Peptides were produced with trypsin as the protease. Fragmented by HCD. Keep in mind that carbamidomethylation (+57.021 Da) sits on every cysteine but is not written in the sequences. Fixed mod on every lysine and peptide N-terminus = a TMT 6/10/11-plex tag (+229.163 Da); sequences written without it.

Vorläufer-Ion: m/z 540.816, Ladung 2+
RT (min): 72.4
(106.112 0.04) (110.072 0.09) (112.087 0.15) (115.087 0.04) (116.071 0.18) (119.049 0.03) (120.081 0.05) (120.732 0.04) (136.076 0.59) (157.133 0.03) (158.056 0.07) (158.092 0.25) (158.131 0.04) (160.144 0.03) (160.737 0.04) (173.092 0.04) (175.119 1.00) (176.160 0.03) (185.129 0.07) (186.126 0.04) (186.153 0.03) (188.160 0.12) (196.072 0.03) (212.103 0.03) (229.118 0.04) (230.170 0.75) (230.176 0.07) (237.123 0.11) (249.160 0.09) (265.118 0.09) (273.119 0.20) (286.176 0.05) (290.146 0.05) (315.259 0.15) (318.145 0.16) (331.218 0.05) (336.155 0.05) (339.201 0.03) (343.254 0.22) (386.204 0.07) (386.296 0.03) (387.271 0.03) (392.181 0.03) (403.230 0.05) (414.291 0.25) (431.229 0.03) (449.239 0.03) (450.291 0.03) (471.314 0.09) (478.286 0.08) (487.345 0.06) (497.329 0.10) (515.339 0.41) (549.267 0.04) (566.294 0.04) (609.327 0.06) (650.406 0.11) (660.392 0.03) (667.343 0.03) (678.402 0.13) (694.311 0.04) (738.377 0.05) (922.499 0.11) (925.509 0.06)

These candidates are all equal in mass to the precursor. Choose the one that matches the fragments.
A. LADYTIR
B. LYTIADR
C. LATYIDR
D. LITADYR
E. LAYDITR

C; LATYIDR.

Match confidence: secure, 99%
Peak identities: 175.119 is y1; 290.146 is y2; 403.230 is y3; 566.294 is y4; 667.343 is y5; 738.377 is y6; 343.254 is b1; 414.291 is b2; 515.339 is b3; 678.402 is b4; 158.092 is y1-NH3; 273.119 is y2-NH3; 386.204 is y3-NH3; 549.267 is y4-NH3; 497.329 is b3-H2O; 660.392 is b4-H2O; 315.259 is a1; 386.296 is a2; 487.345 is a3; 650.406 is a4; 173.092 is AT internal; 229.118 is ID internal; 237.123 is TY-CO internal; 265.118 is TY internal; 318.145 is ATY-H2O internal; 336.155 is ATY internal; 392.181 is YID internal; 449.239 is ATYI internal; 112.087 is imm(R-NH3); 136.076 is imm(Y); 230.170 is intact tag